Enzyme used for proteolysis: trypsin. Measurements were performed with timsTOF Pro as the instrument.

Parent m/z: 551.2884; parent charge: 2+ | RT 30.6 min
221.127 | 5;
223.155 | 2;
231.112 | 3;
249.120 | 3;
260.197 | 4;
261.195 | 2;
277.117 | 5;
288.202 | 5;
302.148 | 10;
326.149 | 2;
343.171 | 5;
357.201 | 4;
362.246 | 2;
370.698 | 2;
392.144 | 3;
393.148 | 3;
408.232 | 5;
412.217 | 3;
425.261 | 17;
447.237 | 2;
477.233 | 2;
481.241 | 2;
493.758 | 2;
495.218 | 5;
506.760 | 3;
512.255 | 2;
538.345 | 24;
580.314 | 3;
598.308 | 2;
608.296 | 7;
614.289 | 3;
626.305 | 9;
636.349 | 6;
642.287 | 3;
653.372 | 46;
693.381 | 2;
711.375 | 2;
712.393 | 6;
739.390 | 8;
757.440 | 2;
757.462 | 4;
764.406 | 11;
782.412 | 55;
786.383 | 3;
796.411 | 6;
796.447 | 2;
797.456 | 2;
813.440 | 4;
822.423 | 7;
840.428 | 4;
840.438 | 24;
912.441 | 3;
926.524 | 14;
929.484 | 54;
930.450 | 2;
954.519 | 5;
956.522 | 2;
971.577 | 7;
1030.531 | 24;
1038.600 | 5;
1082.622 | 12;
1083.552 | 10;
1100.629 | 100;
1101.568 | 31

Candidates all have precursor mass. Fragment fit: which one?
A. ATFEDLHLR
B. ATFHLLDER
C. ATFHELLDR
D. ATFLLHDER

A; ATFEDLHLR.

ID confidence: 99%
Ion assignments:
  288.202 y2
  425.261 y3
  538.345 y4
  653.372 y5
  782.412 y6
  929.484 y7
  1030.531 y8
  408.232 y3-NH3
  636.349 y5-NH3
  764.406 y6-H2O
  506.760 y8-H2O 2+
  302.148 b3-H2O
  1101.568 prec
  277.117 FE internal
  392.144 FED internal
  495.218 EDLH internal
Further peaks fit a co-eluting peptide: EGRPWLTIK [z=2] - y2 260.197, b3 343.171, b5 626.305, b6 739.390, y6 757.462, b7 840.438